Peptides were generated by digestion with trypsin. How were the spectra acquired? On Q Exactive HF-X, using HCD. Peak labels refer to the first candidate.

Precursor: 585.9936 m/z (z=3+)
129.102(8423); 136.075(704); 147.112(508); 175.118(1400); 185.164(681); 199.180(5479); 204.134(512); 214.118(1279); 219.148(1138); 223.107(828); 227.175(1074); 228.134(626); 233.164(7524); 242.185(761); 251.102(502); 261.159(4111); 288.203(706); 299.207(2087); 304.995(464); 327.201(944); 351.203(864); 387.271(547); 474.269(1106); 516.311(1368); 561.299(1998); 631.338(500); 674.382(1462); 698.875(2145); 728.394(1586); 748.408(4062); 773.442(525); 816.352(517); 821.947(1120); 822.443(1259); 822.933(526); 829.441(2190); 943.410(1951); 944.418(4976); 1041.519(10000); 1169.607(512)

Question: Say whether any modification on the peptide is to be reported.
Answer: None to report.

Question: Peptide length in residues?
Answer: Peptide length = 16 residues.

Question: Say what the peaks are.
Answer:
y1+ +R	175.118
y3+ +IV	387.271
y4+ +E	516.311
y5+ +D	631.338
y6+ +P	728.394
y7+ +T	829.441
y9+ +PD	1041.519
y10+ +K	1169.607
y13++ +GGL	698.875
y14++ +V	748.408
y15++ +F	821.947
b2+ +IF	261.159
b5+ +VGG	474.269
a2+	233.164
internal-VGG	214.118
internal-GGL	228.134
internal-LK	242.185
internal-GLK	299.207
internal-VGGL	327.201
y15++ 13C	822.443

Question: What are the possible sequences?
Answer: IFVGGLKPDTPDEIVR
Confidence: 99%